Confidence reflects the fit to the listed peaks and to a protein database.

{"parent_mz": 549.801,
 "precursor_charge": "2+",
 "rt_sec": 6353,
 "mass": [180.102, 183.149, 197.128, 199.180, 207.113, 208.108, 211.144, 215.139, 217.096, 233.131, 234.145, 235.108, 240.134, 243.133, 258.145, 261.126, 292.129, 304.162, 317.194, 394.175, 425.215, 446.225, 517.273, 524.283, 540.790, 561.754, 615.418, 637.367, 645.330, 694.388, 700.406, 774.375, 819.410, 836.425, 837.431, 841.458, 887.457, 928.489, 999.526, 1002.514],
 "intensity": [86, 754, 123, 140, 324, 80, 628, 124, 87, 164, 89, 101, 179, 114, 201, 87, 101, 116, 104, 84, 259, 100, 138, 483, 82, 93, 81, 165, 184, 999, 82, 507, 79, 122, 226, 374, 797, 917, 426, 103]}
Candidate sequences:
* VASFGIVSYR (prob. 99%)
Calculated mass: 1097.5869 Da | Matched intensity: 47% | Bond coverage: 7 of 9 | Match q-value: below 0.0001 | From protein: Cobalt-precorrin-5B C(1)-methyltransferase (cbiDJ, Q8KFE3) | Residues: 295-304 | Observed mass: 1097.587 Da
Annotation:
ion	m/z
internal SF-CO	207.113
internal SF-H2O	217.096
internal SF	235.108
b3-H2O+	240.134
b3+	258.145
internal SFG	292.129
y3+	425.215
y4+	524.283
p-H2O++	540.790
y5+	637.367
y6+	694.388
y7+	841.458
y8+	928.489
y9+	999.526

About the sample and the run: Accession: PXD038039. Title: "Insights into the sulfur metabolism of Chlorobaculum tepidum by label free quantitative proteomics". The sample comes from Chlorobaculum tepidum TLS. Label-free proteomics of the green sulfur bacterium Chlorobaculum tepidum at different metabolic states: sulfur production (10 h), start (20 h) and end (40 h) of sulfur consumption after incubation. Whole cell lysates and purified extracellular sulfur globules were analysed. Conditions of this sample: material: whole cell lysate; time: 40 hours post incubation. Peptides were produced with trypsin as the protease. Fragmentation was done with HCD.